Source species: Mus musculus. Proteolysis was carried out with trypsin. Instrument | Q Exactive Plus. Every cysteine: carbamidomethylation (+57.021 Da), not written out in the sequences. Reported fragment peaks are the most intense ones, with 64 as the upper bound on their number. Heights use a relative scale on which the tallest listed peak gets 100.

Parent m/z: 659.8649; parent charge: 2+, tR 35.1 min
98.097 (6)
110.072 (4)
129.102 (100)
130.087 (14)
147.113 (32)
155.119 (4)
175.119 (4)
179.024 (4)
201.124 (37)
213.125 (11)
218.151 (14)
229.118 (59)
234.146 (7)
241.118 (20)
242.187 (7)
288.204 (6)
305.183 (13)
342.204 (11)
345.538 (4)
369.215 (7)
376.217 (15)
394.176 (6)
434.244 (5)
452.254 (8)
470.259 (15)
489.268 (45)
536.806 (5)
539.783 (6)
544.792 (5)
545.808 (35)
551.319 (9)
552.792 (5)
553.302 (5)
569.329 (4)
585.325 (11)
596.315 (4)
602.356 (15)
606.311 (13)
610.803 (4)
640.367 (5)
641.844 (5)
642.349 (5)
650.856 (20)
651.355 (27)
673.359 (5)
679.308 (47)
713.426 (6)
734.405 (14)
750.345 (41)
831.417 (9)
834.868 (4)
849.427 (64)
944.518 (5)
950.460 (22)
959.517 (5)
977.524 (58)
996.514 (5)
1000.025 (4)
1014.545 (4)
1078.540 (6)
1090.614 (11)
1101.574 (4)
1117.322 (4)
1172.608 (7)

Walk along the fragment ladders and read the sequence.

Precursor (2+) at m/z 659.8649: neutral mass 1317.715 Da.

We read the y series from the C-terminus, starting from water plus a proton (19.018):
y1 147.113: +128.095 = K
y2 218.151: +71.038 = A
y3 305.183: +87.032 = S
y4 376.217: +71.034 = A
y6 606.311: +230.094 = a gap that could be E + T, or M + V
y7 734.405: +128.094 = K
y8 849.427: +115.022 = D
y9 977.524: +128.097 = K
y10 1090.614: +113.090 = L/I
Spacing between the final y ion and MH+: 228.11 = a gap that could be D + L/I, or E + V, or M + P

The b ladder begins at 1.007 (a proton) and is read from the N-terminus:
b2 229.118: +228.111 = a gap that could be D + L/I, or E + V, or M + P
b3 342.204: +113.086 = L/I
b5 585.325: +243.121 = a gap that could be D + K, or R + S
b6 713.426: +128.101 = K
b? 1014.545: +301.119 = a gap that could be D + W
b? 1101.574: +87.029 = S
b? 1172.608: +71.034 = A
What is left from the last b ion to MH+ less water: 128.10 = K

Result: <228.111>LKDK<230.094>ASAK, incomplete where a mass is shown. L = Leu or Ile.

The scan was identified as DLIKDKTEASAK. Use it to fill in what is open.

228.111 Da is DL, whose residues add up to 228.111.
230.094 Da is TE, whose residues add up to 230.090.
Peptide mass: 1317.714 Da (calculated).

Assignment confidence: firm, 99%
Explained peaks: y1-H2O+ 129.102, y1-NH3+ 130.087, y1+ 147.113, a2+ 201.124, y2+ 218.151, b2+ 229.118, internal IK 242.187, y3+ 305.183, b3+ 342.204, y4+ 376.217, y9++ 489.268, y10-H2O++ 536.806, y10++ 545.808, b5+ 585.325, y11++ 602.356, y6+ 606.311, precursor-H2O++ 650.856, precursor-NH3++ 651.355, b6+ 713.426, y7+ 734.405, y8-H2O+ 831.417, y8+ 849.427, y9-H2O+ 959.517, y9+ 977.524, b9+ 1014.545, y10+ 1090.614, b10+ 1101.574, b11+ 1172.608